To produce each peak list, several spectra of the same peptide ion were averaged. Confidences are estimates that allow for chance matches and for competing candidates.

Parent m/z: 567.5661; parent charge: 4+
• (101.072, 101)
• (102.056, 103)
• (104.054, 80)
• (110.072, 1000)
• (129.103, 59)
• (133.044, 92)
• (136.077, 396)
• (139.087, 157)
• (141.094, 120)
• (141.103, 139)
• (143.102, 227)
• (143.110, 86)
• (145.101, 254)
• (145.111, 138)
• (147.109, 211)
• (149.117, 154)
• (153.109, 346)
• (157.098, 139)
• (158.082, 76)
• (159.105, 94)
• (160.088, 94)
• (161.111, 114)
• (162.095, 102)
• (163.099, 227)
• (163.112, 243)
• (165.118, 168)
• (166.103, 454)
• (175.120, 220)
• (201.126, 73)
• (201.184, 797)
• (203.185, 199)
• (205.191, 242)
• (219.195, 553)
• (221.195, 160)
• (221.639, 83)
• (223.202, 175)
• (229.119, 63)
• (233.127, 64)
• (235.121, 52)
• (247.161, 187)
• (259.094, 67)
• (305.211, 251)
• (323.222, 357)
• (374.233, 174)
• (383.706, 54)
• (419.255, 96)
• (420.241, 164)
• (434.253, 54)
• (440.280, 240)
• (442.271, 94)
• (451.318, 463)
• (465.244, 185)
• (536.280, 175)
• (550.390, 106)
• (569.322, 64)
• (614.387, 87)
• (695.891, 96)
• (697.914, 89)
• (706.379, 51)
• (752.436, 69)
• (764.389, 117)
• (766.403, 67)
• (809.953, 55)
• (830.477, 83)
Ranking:
- [+304.2054]-C[+57.0215]ALDISGRPHLEYK[+304.2054], probability 99%
Modifications: an iTRAQ 8-plex tag on the N-terminus, carbamidomethylation on C1 and an iTRAQ 8-plex tag on K14; Molecular formula: C86[13C]14H163N27[15N]2O28S; Protein: Histidine biosynthesis bifunctional protein HisB (hisB, P06987); Protein positions: 269-282; Species: Escherichia coli
Peak identities: y1 451.318, y2 614.387, y9^2+ 695.891, y10^2+ 752.436, y11^2+ 809.953, b1 465.244, b2 536.280, b4 764.389, b10^2+ 706.379, y4-NH3^2+ 420.241, Imm-E 102.056, Imm-H 110.072, Imm-C(cam) 133.044, Imm-Y 136.077, whole tag 305.211

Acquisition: The sample was taken from Escherichia coli. Dissociation method: HCD.